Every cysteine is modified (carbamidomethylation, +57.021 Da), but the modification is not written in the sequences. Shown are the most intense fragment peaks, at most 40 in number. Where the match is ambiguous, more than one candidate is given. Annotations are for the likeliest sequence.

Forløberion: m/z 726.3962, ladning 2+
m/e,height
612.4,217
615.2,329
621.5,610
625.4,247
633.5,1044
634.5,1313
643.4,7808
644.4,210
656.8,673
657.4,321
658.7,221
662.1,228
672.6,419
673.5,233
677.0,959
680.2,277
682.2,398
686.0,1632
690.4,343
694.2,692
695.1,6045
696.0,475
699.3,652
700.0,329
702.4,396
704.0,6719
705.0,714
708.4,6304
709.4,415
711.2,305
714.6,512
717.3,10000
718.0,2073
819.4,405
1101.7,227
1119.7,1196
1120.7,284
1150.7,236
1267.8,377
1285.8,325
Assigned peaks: 633.5 y5, 1119.7 y11, 1285.8 y12, 643.4 y12++, 690.4 b7, 819.4 b8, 1101.7 y11-H2O, 1150.7 b11-H2O, 634.5 b12++ or y12-H2O++, 717.3 parent-H2O++, 1120.7 y11 isotope
Putative peptide: R(+10)R(+10)GGGVSETFTVR(+10) (65%); or something unlisted (35%)
Observed mass: 1450.778 Da

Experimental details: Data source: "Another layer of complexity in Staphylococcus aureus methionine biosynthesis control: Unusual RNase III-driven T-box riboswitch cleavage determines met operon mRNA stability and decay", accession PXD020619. Sample origin: Staphylococcus aureus subsp. aureus str. Newman. The digest was prepared with trypsin. The fragmentation method was CID. The fragment scans are low resolution (about ±0.5 m/z).